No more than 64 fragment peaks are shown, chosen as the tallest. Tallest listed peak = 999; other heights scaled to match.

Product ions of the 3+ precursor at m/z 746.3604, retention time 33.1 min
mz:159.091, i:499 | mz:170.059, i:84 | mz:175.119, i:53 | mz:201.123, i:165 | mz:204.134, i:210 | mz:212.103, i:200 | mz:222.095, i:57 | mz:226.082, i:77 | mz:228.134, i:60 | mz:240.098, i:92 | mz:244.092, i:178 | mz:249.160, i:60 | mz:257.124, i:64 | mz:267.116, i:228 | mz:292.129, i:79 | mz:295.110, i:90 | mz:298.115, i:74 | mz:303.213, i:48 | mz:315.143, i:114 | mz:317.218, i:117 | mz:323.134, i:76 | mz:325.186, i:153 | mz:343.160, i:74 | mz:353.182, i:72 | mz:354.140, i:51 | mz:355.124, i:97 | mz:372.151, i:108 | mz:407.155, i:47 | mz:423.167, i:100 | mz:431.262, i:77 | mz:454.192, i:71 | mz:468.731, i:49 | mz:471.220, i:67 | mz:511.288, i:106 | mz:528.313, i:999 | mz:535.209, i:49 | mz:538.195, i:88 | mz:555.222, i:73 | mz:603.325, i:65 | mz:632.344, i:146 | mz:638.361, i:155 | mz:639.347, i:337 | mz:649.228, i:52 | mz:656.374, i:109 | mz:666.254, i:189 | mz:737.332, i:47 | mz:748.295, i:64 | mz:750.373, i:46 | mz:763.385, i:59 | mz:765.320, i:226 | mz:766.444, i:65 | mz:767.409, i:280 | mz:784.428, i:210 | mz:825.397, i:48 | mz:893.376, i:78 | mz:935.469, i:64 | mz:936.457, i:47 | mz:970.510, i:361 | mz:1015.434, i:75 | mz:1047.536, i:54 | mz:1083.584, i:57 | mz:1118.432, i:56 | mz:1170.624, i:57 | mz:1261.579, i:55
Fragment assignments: 204.134 [y(2)], 317.218 [y(3)], 431.262 [y(4)], 528.313 [y(5)], 656.374 [y(6)], 784.428 [y(7)], 970.510 [y(8)], 1083.584 [y(9)], 1170.624 [y(10)], 295.110 [b(2)], 423.167 [b(3)], 538.195 [b(4)], 666.254 [b(5)], 765.320 [b(6)], 893.376 [b(7)], 511.288 [y(5)-NH3], 639.347 [y(6)-NH3], 767.409 [y(7)-NH3], 649.228 [b(5)-NH3], 748.295 [b(6)-NH3], 267.116 [a(2)], 737.332 [a(6)], 201.123 [int(SL)], 212.103 [int(PN)], 228.134 [int(QV)], 244.092 [int(QD)], 257.124 [int(QQ)], 292.129 [int(YQ)], 315.143 [int(WQ)], 325.186 [int(PNL)], 343.160 [int(DQV)], 372.151 [int(QDQ)], 407.155 [int(YQD)], 471.220 [int(QDQV)], 535.209 [int(YQDQ)], 159.091 [imm(W)]
What it could be:
  MYQDQVQSSSLWQQPNLGK (near certain, 99%)
Modified residues: none
Molecular formula: C97H149N27O32S
Calculated monoisotopic mass: 2236.0583 Da
Precursor mass error: +0.5 ppm
Matched intensity: 75%
Backbone bonds with an ion: 15 of 18
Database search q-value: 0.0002
Protein match: Hemolectin (Hml, Q9U5D0)
Order not fixed by the main ion series: M1-Y2, G18-K19

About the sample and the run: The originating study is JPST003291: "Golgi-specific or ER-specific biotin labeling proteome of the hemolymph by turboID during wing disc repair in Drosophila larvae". The sample originates from Drosophila melanogaster. The study asks which fat body-derived humoral proteins, secreted through the Golgi, support wing imaginal disc repair in Drosophila larvae. Golgi-targeted (Mgat2-V5-TurboID), ER-targeted (BirA*G3-ER) or cytosolic (V5-TurboID) biotin ligases were expressed in the fat body. Biotinylated hemolymph proteins were profiled at 0 h and 6 h after genetic wing disc ablation, or without ablation, in three biological replicates. Larval hemolymph was collected; biotinylated proteins were captured on NeutrAvidin beads, trypsin-digested and desalted on SDB tips. Peptides ran on EASY-nLC 1200 with a C18 nano column and Q Exactive in data-dependent mode, with label-free quantification. Experimental condition: material: larval hemolymph; genotype: fat body Mgat2-V5-TurboID (Golgi-targeted); treatment: wing disc ablation. Proteins were digested with trypsin. The mass spectrometer used was Q Exactive, with HCD as the fragmentation method.